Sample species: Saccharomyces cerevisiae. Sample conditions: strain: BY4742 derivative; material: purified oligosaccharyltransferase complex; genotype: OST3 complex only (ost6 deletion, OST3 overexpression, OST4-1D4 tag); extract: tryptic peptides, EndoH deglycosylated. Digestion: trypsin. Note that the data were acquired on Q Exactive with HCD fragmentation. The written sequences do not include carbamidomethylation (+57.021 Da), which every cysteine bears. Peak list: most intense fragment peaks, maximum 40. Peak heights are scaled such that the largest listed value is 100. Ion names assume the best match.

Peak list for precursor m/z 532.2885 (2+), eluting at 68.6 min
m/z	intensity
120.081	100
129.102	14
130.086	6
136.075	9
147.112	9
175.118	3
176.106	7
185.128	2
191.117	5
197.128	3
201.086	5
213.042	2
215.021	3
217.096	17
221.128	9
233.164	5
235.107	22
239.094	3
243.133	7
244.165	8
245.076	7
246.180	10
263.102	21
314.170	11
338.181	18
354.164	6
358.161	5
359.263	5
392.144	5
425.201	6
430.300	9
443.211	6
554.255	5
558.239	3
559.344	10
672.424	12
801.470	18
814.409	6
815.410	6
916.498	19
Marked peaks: imm F (120.081), y1-H2O (129.102), y1-NH3 (130.086), y1 (147.112), internal AL (185.128), internal EA (201.086), a2 (235.107), internal EL (243.133), internal DE (245.076), y2 (246.180), b2 (263.102), internal LEA (314.170), internal DEL (358.161), y3 (359.263), b3 (392.144), y4 (430.300), internal ELEA (443.211), y5 (559.344), y6 (672.424), y7 (801.470), y8 (916.498)
Match: FDELEALVK (0.99)
Formula: C49H78N10O16
Matched intensity: 71%
Cleavages seen: 8 of 8
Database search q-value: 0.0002
Protein: Putative aldehyde dehydrogenase-like protein YHR039C (MSC7, P38694)
Organism: Saccharomyces cerevisiae
Measured neutral mass: 1062.562 Da